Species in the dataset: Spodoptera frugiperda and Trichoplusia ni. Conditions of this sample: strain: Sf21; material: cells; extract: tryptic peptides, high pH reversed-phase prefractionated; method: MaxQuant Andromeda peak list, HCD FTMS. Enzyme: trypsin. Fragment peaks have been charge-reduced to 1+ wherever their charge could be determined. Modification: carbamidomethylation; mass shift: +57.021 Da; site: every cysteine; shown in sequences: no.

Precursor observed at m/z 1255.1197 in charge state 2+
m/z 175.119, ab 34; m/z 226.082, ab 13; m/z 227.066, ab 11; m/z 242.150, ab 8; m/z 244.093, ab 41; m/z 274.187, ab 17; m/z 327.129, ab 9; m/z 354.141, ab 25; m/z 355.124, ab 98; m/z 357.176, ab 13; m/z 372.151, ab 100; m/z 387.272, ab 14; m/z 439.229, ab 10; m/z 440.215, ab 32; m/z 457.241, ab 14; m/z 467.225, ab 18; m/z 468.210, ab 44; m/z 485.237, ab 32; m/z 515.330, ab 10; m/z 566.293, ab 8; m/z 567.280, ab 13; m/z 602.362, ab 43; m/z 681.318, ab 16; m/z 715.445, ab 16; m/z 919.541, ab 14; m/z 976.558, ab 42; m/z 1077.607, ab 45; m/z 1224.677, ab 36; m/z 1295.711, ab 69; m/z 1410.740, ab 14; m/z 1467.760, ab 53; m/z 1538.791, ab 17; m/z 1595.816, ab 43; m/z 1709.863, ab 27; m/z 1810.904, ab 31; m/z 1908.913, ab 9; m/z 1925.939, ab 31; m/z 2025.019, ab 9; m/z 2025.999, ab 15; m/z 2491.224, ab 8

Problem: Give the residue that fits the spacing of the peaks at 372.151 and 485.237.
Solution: The separation is 113.086, consistent with leucine or isoleucine (L/I) at residue mass 113.084.

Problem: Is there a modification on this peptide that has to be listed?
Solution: No modification to report.

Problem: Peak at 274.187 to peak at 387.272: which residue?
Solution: Peak-to-peak difference 113.085; matches leucine or isoleucine (L/I), residue mass 113.084.

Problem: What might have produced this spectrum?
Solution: QDQIVDTNGAGDAFTGGFISQIVR [0.99]

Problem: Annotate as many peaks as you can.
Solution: 175.119 y1+, 226.082 b2-H2O+, 227.066 b2-NH3+, 242.150 QI internal, 244.093 b2+, 274.187 y2+, 354.141 b3-H2O+, 355.124 b3-NH3+, 357.176 DQI internal, 372.151 b3+, 387.272 y3+, 457.241 a4+, 467.225 b4-H2O+, 468.210 b4-NH3+, 485.237 b4+, 515.330 y4+, 566.293 b5-H2O+, 567.280 b5-NH3+, 602.362 y5+, 681.318 b6-H2O+, 715.445 y6+, 919.541 y8+, 976.558 y9+, 1077.607 y10+, 1224.677 y11+, 1295.711 y12+, 1410.740 y13+, 1467.760 y14+, 1538.791 y15+, 1595.816 y16+, 1709.863 y17+, 1810.904 y18+, 1908.913 y19-NH3+, 1925.939 y19+, 2025.019 y20+

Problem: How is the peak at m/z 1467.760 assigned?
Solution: You are looking at y14+ at m/z 1467.760, which corresponds to the last 14 residues (GDAFTGGFISQIVR), charge 1+.

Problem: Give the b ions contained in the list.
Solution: b2, b3 and b4.

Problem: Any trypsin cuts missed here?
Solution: Missed cleavages: none.

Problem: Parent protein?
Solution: Adenosine kinase (LOC118271573, A0A9R0D7Q2, Spodoptera frugiperda), residues 298 to 321; the same sequence is also encoded elsewhere (other genes: 1).